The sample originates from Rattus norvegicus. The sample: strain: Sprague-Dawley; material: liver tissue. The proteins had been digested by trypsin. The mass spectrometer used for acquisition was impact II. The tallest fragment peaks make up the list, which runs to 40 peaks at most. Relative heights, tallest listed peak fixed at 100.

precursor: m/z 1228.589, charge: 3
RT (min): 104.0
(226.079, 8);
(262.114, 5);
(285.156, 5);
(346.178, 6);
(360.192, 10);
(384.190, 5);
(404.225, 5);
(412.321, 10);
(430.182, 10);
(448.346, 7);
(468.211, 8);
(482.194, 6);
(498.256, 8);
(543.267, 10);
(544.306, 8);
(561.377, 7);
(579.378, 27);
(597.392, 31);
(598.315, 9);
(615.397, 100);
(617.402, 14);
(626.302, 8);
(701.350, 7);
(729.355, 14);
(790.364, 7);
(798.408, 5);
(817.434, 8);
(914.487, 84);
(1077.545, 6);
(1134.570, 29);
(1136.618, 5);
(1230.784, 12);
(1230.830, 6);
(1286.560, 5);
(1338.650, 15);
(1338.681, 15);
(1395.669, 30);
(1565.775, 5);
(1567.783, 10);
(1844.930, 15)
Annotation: y3+ +NAR 360.192; y5+ +AI 544.306; y8+ +AMA 817.434; y9+ +P 914.487; y10+ +Y 1077.545; y11+ +G 1134.570; y13+ +GF 1338.650; y14+ +G 1395.669; y16+ +GI 1565.775; b3+ +WGW 430.182; b4+ +L 543.267; b5+ +W 729.355; b11+ 1286.560; y6-NH3+ 598.315; a5+ 701.350; int. GGF 262.114
Leading candidate: WGWLWTEAGAQYELENALGIGGFGYPAMAAINAR
Confidence in the match: probable
PTMs: none | Elemental formula: C171H243N43O47S | Calculated monoisotopic mass: 3682.7667 Da | Bonds covered: 13 of 33 | Order not shown by the fragments: W1-W3, T6-Q11, Y12-L18, G19-I20, G22-F23, A27-A29, A30-I31, N32-R34